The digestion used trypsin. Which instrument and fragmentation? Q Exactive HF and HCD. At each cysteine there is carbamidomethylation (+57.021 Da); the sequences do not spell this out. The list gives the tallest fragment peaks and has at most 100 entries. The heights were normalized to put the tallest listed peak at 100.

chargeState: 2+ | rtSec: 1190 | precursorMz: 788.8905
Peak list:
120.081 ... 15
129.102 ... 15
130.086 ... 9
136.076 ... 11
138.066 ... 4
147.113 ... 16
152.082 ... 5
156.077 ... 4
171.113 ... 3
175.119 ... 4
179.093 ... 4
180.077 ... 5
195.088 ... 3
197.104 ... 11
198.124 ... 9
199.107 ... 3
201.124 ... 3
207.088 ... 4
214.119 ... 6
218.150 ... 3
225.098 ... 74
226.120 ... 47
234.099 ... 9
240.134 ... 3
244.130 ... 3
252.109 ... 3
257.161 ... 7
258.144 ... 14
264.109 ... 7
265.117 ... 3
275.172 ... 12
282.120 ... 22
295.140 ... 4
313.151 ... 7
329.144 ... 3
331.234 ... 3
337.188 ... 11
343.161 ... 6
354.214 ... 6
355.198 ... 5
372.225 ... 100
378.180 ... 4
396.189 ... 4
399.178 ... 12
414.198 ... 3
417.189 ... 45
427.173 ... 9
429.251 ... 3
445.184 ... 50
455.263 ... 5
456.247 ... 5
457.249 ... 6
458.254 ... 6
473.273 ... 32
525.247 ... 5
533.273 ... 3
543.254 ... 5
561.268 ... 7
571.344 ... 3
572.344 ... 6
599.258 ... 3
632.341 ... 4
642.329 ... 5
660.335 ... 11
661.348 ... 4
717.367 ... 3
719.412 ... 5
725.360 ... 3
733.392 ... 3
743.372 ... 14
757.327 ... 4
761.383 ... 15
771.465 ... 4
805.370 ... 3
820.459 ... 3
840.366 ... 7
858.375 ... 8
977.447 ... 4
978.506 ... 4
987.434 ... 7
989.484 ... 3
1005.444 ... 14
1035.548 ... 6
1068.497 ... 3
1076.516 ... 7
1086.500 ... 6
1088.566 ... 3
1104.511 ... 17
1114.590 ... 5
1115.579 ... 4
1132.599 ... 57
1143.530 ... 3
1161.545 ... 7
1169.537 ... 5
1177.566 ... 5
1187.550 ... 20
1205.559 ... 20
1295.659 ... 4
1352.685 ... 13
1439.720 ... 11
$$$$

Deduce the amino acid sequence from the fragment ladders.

The neutral mass calculated from the precursor m/z 788.8905 and charge 2+ is 1575.766 Da.

The y ladder begins at 19.018 (water plus a proton) and is read from the C-terminus:
y1 147.113: +128.095 = K
y2 275.172: +128.059 = Q
y3 372.225: +97.053 = P
y4 473.273: +101.048 = T
y5 572.344: +99.071 = V
y6 719.412: +147.068 = F
y7 820.459: +101.047 = T
y ion 1035.548: +215.089 = perhaps N + T, or Q + S (order unknown)
y ion 1132.599: +97.051 = P
y ion 1295.659: +163.060 = Y
y ion 1352.685: +57.026 = G
y ion 1439.720: +87.035 = S
The last y ion falls 137.05 short of MH+, which corresponds to H

b ladder from the N-terminus, baseline proton = 1.007:
b2 225.098: +224.091 = perhaps H + S (order unknown)
b3 282.120: +57.022 = G
b4 445.184: +163.064 = Y
b6 599.258: +154.074 = perhaps G + P (order unknown)
b8 757.327: +158.069 = perhaps A + S, or G + T (order unknown)
b9 858.375: +101.048 = T
b10 1005.444: +147.069 = F
b11 1104.511: +99.067 = V
b12 1205.559: +101.048 = T
End of the b ladder to MH+ - H2O: 353.20 = a gap that this step does not resolve

From b 599.258, y 1035.548 and the neutral mass: 57.03 = G

Together the steps give HSGYPG[gap 158.069]TFVTPQK, with each open stretch written as its mass.

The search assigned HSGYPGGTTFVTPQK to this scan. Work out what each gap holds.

- GT: calculated 158.069, observed 158.069
Total: 1575.768 Da calculated, 1575.766 Da from the precursor.

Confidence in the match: 0.99
Peak labels:
m/z 120.081: Imm-F
m/z 129.102: y1-H2O
m/z 130.086: y1-NH3
m/z 136.076: Imm-Y
m/z 147.113: y1
m/z 171.113: internal TP-CO
m/z 197.104: a2
m/z 198.124: internal PQ-CO
m/z 199.107: internal TP
m/z 201.124: internal VT
m/z 207.088: b2-H2O
m/z 225.098: b2
m/z 226.120: internal PQ
m/z 257.161: y2-H2O
m/z 258.144: y2-NH3
m/z 264.109: b3-H2O
m/z 275.172: y2
m/z 282.120: b3
m/z 313.151: internal PGGT
m/z 354.214: y3-H2O
m/z 355.198: y3-NH3
m/z 372.225: y3
m/z 414.198: internal PGGTT
m/z 417.189: a4
m/z 427.173: b4-H2O
m/z 445.184: b4
m/z 455.263: y4-H2O
m/z 456.247: y4-NH3
m/z 473.273: y4
m/z 561.268: internal PGGTTF
m/z 572.344: y5
m/z 599.258: b6
m/z 719.412: y6
m/z 757.327: b8
m/z 820.459: y7
m/z 840.366: b9-H2O
m/z 858.375: b9
m/z 977.447: a10
m/z 987.434: b10-H2O
m/z 1005.444: b10
m/z 1035.548: y10
m/z 1076.516: a11
m/z 1086.500: b11-H2O
m/z 1104.511: b11
m/z 1114.590: y11-H2O
m/z 1115.579: y11-NH3
m/z 1132.599: y11
m/z 1177.566: a12
m/z 1187.550: b12-H2O
m/z 1205.559: b12
m/z 1295.659: y12
m/z 1352.685: y13
m/z 1439.720: y14